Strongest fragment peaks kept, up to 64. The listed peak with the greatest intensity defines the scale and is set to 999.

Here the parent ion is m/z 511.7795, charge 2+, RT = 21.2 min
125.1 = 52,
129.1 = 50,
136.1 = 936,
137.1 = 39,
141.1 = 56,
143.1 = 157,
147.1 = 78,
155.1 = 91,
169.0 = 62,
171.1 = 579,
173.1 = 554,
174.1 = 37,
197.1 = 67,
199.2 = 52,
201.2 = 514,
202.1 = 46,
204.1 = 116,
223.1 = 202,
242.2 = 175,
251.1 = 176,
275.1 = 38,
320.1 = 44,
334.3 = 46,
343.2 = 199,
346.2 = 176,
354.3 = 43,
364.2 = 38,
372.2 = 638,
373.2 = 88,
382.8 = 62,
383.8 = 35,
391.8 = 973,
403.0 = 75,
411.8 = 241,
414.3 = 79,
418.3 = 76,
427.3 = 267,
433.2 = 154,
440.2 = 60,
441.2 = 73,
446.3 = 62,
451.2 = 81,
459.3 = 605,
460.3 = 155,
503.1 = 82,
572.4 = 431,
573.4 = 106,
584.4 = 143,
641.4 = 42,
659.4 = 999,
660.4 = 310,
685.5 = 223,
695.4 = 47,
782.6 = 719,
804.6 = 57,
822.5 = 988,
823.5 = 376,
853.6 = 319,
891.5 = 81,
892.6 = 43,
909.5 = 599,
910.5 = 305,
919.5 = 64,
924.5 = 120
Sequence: LSYSISPAGK (firm)
Modifications: none; Formula: C46H75N11O15; Precursor error: +0.0 ppm; Cleavages seen: 9 of 9; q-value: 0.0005; Protein's organism: Ruminiclostridium cellulolyticum; Precursor neutral mass: 1021.544 Da
Explained peaks:
y1	147.1
y2	204.1
y3	275.1
y4	372.2
y5	459.3
y6	572.4
y7	659.4
y8	822.5
y8^2+	411.8
y9	909.5
b2	201.2
b3	364.2
b4	451.2
y1-H2O	129.1
y4-H2O	354.3
y5-H2O	441.2
y7-H2O	641.4
y8-H2O	804.6
y9-H2O	891.5
b3-H2O	346.2
b4-H2O	433.2
a2	173.1
prec-H2O^2+	503.1
immonium Y	136.1
y4 13C	373.2
y5 13C	460.3
y6 13C	573.4
y7 13C	660.4
y8 13C	823.5
y9-H2O 13C	892.6
y9 13C	910.5

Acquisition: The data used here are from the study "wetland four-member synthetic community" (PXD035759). Protein cleavage by trypsin. Mass spectrometer: LTQ Orbitrap Elite. Fragmentation method: HCD. Expect fragment mass errors of up to 0.5 m/z.